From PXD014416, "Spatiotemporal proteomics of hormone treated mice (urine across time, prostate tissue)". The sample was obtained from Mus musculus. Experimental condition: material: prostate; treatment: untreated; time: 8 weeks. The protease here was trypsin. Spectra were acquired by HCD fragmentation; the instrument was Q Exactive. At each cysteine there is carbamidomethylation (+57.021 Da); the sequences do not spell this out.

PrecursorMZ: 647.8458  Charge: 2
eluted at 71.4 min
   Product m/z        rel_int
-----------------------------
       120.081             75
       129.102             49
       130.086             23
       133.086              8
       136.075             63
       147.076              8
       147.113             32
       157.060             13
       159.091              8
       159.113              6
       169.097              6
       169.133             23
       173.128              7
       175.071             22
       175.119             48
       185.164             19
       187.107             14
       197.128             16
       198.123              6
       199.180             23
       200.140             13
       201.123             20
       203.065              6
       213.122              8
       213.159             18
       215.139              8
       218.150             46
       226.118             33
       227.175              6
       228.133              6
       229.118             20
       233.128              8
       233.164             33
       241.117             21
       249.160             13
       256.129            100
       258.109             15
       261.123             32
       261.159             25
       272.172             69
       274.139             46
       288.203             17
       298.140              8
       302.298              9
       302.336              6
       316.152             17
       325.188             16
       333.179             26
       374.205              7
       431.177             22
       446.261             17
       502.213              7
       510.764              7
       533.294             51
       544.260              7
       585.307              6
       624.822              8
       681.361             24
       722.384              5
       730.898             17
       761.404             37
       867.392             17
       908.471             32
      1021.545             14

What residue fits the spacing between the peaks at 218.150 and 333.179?
The residue mass of aspartate (D) is 115.027, which matches the gap of 115.029.

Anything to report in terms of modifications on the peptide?
Yes, the peptide has deamidation on N7.

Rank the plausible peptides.
1. SSVLFLN[+0.9840]SLDAK [firm]

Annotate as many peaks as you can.
120.08: F immonium
129.10: y1-H2O
130.09: y1-NH3
147.08: a2
147.11: y1
157.06: b2-H2O
159.11: internal SV-CO
169.10: internal SV-H2O
175.07: b2
185.16: internal VL-CO
187.11: internal SV
200.14: y2-H2O
201.12: y2-NH3
203.07: internal N[+0.9840]S
213.16: internal VL
218.15: y2
229.12: internal LN[+0.9840]
233.16: internal LF-CO
256.13: b3-H2O
261.16: internal LF
274.14: b3
316.15: y3-NH3
333.18: y3
431.18: internal N[+0.9840]SLD
446.26: y4
533.29: y5
761.40: y7
908.47: y8

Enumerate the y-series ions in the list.
y1, y2, y3, y4, y5, y7 and y8.